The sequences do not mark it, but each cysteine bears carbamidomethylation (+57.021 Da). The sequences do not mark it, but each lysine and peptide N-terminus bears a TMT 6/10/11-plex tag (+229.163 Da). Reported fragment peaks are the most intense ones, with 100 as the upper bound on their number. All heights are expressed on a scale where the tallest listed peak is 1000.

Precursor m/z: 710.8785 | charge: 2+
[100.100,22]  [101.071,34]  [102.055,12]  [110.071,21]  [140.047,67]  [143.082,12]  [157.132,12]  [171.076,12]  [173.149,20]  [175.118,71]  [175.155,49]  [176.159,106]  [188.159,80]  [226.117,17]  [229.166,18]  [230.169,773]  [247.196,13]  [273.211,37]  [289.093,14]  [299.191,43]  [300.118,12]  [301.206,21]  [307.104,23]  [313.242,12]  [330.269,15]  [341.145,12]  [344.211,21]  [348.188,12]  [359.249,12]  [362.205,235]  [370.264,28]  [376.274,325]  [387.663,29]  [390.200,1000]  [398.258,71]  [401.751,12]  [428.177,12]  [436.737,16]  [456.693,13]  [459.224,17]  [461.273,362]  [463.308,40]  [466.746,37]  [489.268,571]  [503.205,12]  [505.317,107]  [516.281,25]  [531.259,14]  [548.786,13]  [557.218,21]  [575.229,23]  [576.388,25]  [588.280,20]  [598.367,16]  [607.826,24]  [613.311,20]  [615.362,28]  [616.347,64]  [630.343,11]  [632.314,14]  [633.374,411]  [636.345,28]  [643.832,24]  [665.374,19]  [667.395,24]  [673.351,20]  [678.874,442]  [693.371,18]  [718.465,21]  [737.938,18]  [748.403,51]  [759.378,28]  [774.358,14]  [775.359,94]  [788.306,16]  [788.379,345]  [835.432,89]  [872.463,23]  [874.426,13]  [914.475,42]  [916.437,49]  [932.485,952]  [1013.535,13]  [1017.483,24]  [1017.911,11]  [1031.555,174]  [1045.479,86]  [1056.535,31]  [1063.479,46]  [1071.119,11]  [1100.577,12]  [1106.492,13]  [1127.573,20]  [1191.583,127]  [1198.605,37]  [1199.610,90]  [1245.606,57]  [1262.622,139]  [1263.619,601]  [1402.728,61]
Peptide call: CVPSDQEK
Confidence: very strong
Theoretical neutral mass: 1419.7434 Da | Precursor error: -0.6 ppm | Explained intensity: 65% | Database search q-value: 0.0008 | Taxon: Nematostella vectensis | Neutral mass: 1419.742 Da
Peak annotations: b1+ at 390.200; y6+ at 932.485; intact tag at 230.169; b2+ at 489.268; y3+ at 633.374; a2+ at 461.273; b5+ at 788.379; y1+ at 376.274; a1+ at 362.205; y7+ at 1031.555; y2+ at 505.317; y5+ at 835.432; b7+ at 1045.479; y3-NH3+ at 616.347; y4+ at 748.403; b6+ at 916.437; y6-H2O+ at 914.475; y6++ at 466.746; immonium Q at 101.071; y3-H2O+ at 615.362; y7++ at 516.281; a7+ at 1017.483; int(PSDQE) at 557.218; b4+ at 673.351; y7-H2O+ at 1013.535; int(PSDQ) at 428.177; immonium E at 102.055; y1-NH3+ at 359.249; int(PSD) at 300.118

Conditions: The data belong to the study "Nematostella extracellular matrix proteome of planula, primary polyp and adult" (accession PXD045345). Species: Nematostella vectensis. Conditions of this sample: material: decellularized mesoglea (extracellular matrix). Digestion was done with trypsin. These spectra were measured on Q Exactive.